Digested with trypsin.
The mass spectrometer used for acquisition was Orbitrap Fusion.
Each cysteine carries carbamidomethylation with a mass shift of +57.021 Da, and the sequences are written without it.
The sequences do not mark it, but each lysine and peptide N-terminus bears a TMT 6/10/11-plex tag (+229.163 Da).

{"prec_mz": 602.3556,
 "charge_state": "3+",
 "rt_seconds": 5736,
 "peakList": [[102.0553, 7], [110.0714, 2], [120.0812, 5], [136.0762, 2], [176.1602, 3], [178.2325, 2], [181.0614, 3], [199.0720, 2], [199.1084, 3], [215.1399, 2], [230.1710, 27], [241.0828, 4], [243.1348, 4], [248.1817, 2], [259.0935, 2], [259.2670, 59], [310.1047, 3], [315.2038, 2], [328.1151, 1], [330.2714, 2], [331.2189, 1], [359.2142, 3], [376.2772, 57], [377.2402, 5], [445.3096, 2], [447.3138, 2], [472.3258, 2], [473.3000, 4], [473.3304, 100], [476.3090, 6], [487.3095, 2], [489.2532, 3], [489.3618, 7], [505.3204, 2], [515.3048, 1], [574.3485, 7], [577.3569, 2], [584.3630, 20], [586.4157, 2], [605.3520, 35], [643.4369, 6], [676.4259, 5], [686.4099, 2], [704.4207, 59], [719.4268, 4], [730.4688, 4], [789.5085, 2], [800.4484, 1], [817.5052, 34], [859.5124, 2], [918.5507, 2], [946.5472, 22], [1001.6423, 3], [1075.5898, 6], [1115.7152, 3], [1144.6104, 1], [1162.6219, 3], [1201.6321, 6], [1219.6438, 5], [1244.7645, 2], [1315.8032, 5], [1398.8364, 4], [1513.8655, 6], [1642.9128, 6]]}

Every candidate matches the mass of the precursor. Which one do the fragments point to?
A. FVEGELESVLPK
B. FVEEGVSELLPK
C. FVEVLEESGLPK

Candidate C, FVEVLEESGLPK.

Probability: 99%
Ions assigned:
ion	m/z
Imm-E	102.0553
Imm-F	120.0812
internal-LE-CO	215.1399
cleaved tag	230.1710
internal-EE-H2O	241.0828
internal-LE	243.1348
internal-EE	259.0935
y1	376.2772
b1	377.2402
y2	473.3304
b2	476.3090
a3	577.3569
y3	586.4157
b3	605.3520
y4	643.4369
a4	676.4259
b4-H2O	686.4099
b4	704.4207
y5	730.4688
a5	789.5085
b5	817.5052
y6	859.5124
a6	918.5507
b6	946.5472
b7	1075.5898
b8-H2O	1144.6104
b8	1162.6219
b9-H2O	1201.6321
b9	1219.6438